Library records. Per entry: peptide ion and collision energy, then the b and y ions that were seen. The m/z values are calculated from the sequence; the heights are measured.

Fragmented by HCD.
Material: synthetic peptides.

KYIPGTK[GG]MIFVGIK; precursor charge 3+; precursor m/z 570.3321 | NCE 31
147.113 = 0.300 <y1>;
260.197 = 0.070 <y2>;
292.166 = 0.080 <b2>;
317.218 = 0.340 <y3>;
405.250 = 0.710 <b3>;
416.287 = 0.170 <y4>;
525.312 = 0.180 <y8++>;
559.324 = 0.130 <b5>;
563.355 = 0.470 <y5>;
604.347 = 0.080 <y10++>;
652.873 = 1.000 <y11++>;
660.372 = 0.170 <b6>;
676.439 = 0.580 <y6>;
709.415 = 0.060 <y12++>;
725.400 = 0.050 <b12++>;
807.480 = 0.690 <y7>;
902.509 = 0.050 <b7>

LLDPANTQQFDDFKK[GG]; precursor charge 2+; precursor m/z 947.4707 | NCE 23
227.175 = 0.030 <b2>;
261.156 = 0.080 <y1>;
342.202 = 0.060 <b3>;
389.251 = 0.040 <y2>;
510.292 = 0.030 <b5>;
536.319 = 0.080 <y3>;
624.335 = 0.050 <b6>;
651.346 = 0.050 <y4>;
692.828 = 0.010 <y10++>;
725.383 = 0.040 <b7>;
766.373 = 0.050 <y5>;
776.873 = 1.000 <y12++>;
834.387 = 0.350 <y13++>;
853.441 = 0.030 <b8>;
890.929 = 0.070 <y14++>;
913.441 = 0.070 <y6>;
981.500 = 0.020 <b9>;
1041.500 = 0.050 <y7>;
1128.568 = 0.020 <b10>;
1169.559 = 0.050 <y8>;
1243.595 = 0.020 <b11>;
1270.606 = 0.070 <y9>;
1358.622 = 0.030 <b12>;
1384.649 = 0.050 <y10>;
1455.686 = 0.010 <y11>;
1505.691 = 0.020 <b13>;
1552.739 = 0.050 <y12>;
1633.786 = 0.010 <b14>;
1667.766 = 0.020 <y13>

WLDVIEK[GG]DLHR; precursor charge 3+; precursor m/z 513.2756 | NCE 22
175.119 = 0.020 <y1>;
300.171 = 0.130 <b2>;
312.178 = 0.020 <y2>;
391.717 = 0.010 <y5++>;
415.198 = 0.020 <b3>;
425.262 = 0.010 <y3>;
456.238 = 0.030 <y6++>;
512.780 = 0.180 <y7++>;
514.266 = 0.020 <b4>;
540.289 = 0.030 <y4>;
562.315 = 0.090 <y8++>;
619.828 = 1.000 <y9++>;
676.370 = 0.390 <y10++>;
682.354 = 0.060 <b10++>;
911.469 = 0.010 <y6>

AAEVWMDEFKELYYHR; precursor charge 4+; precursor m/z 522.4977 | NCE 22
143.081 = 0.656 <b2>;
175.119 = 0.022 <y1>;
238.124 = 0.022 <y3++>;
272.124 = 0.344 <b3>;
312.178 = 0.033 <y2>;
319.656 = 0.033 <y4++>;
371.193 = 0.122 <b4>;
376.198 = 0.044 <y5++>;
385.870 = 0.022 <y8+++>;
428.884 = 0.011 <y9+++>;
467.226 = 0.089 <y10+++>;
475.241 = 0.089 <y3>;
510.906 = 0.244 <y11+++>;
557.272 = 0.033 <b5>;
572.933 = 1.000 <y12+++>;
578.301 = 0.056 <y8++>;
605.956 = 0.678 <y13+++>;
638.305 = 0.111 <y4>;
642.822 = 0.067 <y9++>;
648.970 = 0.589 <y14+++>;
668.798 = 0.011 <b11++>;
672.649 = 0.222 <y15+++>;
700.336 = 0.367 <y10++>;
751.389 = 0.022 <y5>;
765.856 = 0.444 <y11++>;
858.896 = 0.456 <y12++>;
880.431 = 0.011 <y6>;
908.430 = 0.056 <y13++>

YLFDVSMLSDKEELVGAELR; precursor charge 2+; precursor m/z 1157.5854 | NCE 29
175.119 = 0.180 <y1>;
277.155 = 0.340 <b2>;
288.203 = 0.250 <y2>;
417.246 = 0.090 <y3>;
539.250 = 0.380 <b4>;
545.304 = 0.560 <y5>;
638.318 = 0.130 <b5>;
644.373 = 0.200 <y6>;
725.350 = 0.160 <b6>;
757.457 = 0.250 <y7>;
838.930 = 0.320 <y15++>;
856.391 = 0.080 <b7>;
886.499 = 0.270 <y8>;
888.464 = 0.530 <y16++>;
945.977 = 0.340 <y17++>;
969.475 = 0.140 <b8>;
1015.542 = 0.370 <y9>;
1019.512 = 0.790 <y18++>;
1056.507 = 0.080 <b9>;
1076.054 = 0.230 <y19++>;
1143.637 = 0.520 <y10>;
1171.534 = 0.100 <b10>;
1258.664 = 0.370 <y11>;
1345.696 = 1.000 <y12>;
1458.780 = 0.490 <y13>;
1557.714 = 0.080 <b13>;
1589.820 = 0.310 <y14>;
1676.852 = 0.750 <y15>;
1769.867 = 0.130 <b15>

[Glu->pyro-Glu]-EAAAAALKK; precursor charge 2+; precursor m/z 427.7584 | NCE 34
147.113 = 0.270 <y1>;
183.076 = 0.110 <b2>;
230.168 = 0.020 <y4++>;
254.114 = 0.530 <b3>;
265.687 = 0.110 <y5++>;
275.208 = 0.560 <y2>;
301.205 = 0.240 <y6++>;
325.151 = 0.680 <b4>;
336.724 = 0.190 <y7++>;
372.242 = 0.050 <y8++>;
388.292 = 0.300 <y3>;
396.188 = 0.450 <b5>;
459.329 = 0.660 <y4>;
467.225 = 0.160 <b6>;
530.366 = 1.000 <y5>;
601.403 = 0.450 <y6>;
672.440 = 0.130 <y7>

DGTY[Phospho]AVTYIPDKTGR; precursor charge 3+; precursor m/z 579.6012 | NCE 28
175.119 = 0.020 <y1>;
231.145 = 0.020 <y4++>;
274.103 = 0.020 <b3>;
337.185 = 0.490 <y6++>;
393.727 = 0.060 <y7++>;
461.283 = 0.110 <y4>;
475.259 = 0.070 <y8++>;
517.133 = 0.020 <b4>;
525.783 = 0.240 <y9++>;
575.317 = 0.130 <y10++>;
576.310 = 0.070 <y5>;
588.170 = 0.050 <b5>;
610.835 = 0.220 <y11++>;
673.363 = 1.000 <y6>;
732.350 = 0.220 <y12++>;
782.874 = 0.060 <y13++>;
786.447 = 0.100 <y7>;
788.286 = 0.030 <b7>;
949.510 = 0.020 <y8>;
1050.558 = 0.050 <y9>

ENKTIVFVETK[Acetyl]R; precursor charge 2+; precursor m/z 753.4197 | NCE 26
175.119 = 0.030 <y1>;
244.093 = 0.030 <b2>;
372.188 = 0.120 <b3>;
446.272 = 0.090 <y3>;
473.235 = 0.180 <b4>;
575.315 = 0.210 <y4>;
586.320 = 0.110 <b5>;
631.877 = 0.280 <y10++>;
674.383 = 0.280 <y5>;
685.388 = 0.090 <b6>;
688.898 = 0.130 <y11++>;
821.452 = 0.900 <y6>;
832.456 = 0.030 <b7>;
920.520 = 1.000 <y7>;
931.525 = 0.030 <b8>;
1033.604 = 0.580 <y8>;
1134.652 = 0.660 <y9>;
1262.747 = 0.040 <y10>